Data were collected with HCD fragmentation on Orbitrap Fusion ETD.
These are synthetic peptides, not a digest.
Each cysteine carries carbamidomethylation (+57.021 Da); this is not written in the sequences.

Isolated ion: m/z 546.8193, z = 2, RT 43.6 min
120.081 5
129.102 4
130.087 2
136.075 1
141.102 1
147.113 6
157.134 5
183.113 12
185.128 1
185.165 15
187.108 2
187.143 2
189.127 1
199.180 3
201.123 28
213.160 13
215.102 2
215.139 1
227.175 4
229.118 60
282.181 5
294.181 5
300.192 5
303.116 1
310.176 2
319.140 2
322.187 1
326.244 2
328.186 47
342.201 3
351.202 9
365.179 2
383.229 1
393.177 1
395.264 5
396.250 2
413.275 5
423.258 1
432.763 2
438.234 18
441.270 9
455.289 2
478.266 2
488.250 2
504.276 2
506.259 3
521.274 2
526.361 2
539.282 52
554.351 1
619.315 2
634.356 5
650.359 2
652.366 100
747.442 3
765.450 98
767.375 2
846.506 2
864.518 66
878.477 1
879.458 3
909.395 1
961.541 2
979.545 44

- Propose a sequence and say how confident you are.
  1. LDVLLTSGFK | 0.99

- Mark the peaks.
  120.081: imm. F, 129.102: y1-18, 130.087: y1-17, 147.113: y1, 185.165: internal VL-28, 187.108: internal DV-28, 187.143: internal LT-28, 199.180: internal LL-28, 201.123: a2, 213.160: internal VL, 215.102: internal DV, 215.139: internal LT, 227.175: internal LL, 229.118: b2, 294.181: y2, 300.192: a3, 310.176: b3-18, 326.244: internal VLL, 328.186: b3, 351.202: y3, 383.229: y7^2, 393.177: internal TSGF, 413.275: a4, 423.258: b4-18, 432.763: y8^2, 438.234: y4, 441.270: b4, 521.274: y5-18, 526.361: a5, 539.282: y5, 554.351: b5, 634.356: y6-18, 652.366: y6, 747.442: y7-18, 765.450: y7, 846.506: y8-18, 864.518: y8, 961.541: y9-18, 979.545: y9

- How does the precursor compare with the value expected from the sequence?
  The m/z calculates to 546.8186, so the error is +1.3 ppm.

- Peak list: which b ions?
  b2, b3, b4 and b5.

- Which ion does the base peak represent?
  The identity of the m/z 652.366 peak is y6: the last 6 residues (LTSGFK), charge 1+.

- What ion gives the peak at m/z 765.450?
  What appears at m/z 765.450 is y7, namely the last 7 residues (LLTSGFK), charge 1+.